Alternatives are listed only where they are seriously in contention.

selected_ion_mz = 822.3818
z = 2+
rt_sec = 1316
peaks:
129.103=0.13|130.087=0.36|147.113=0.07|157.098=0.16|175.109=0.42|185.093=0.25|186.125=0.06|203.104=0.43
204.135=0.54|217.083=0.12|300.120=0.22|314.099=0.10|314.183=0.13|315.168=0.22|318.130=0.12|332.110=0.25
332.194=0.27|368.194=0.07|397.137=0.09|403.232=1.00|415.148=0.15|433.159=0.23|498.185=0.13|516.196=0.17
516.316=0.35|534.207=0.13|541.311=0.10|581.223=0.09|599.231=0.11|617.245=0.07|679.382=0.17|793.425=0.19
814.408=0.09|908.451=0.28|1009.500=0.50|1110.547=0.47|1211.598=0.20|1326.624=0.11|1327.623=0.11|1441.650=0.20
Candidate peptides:
#1 TTDDTTTDNYIAQGK	99%
Modifications: none
Formula: C67H106N18O30
Calculated monoisotopic mass: 1642.7322 Da
Precursor error: +10.2 ppm
Matched intensity: 90%
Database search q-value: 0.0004
Taxon: Homo sapiens
Order not shown by the fragments: none
Annotated peaks:
129.103 → y1-H2O
130.087 → y1-NH3
147.113 → y1
175.109 → a2
185.093 → b2-H2O
186.125 → y2-H2O
203.104 → b2
204.135 → y2
217.083 → TD internal
300.120 → b3-H2O
314.099 → TDD-H2O internal
314.183 → y3-H2O
315.168 → y3-NH3
318.130 → b3
332.110 → TDD internal
332.194 → y3
403.232 → y4
415.148 → b4-H2O
433.159 → b4
516.196 → b5-H2O
516.316 → y5
534.207 → b5
617.245 → b6-H2O
679.382 → y6
793.425 → y7
908.451 → y8
1009.500 → y9
1110.547 → y10
1211.598 → y11
1326.624 → y12
1327.623 → y12 13C
1441.650 → y13

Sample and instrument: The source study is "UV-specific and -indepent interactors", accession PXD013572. The biological source of the sample is Homo sapiens. Experimental condition: strain: U2OS Flp-In/T-REx; material: cells, chromatin-enriched fraction; treatment: UV-C irradiation; dose: 20 J/m2; time: 1 h after UV; medium: DMEM with 10% fetal bovine serum. Cleavage enzyme: trypsin. Note that the data were acquired on Q Exactive with HCD fragmentation.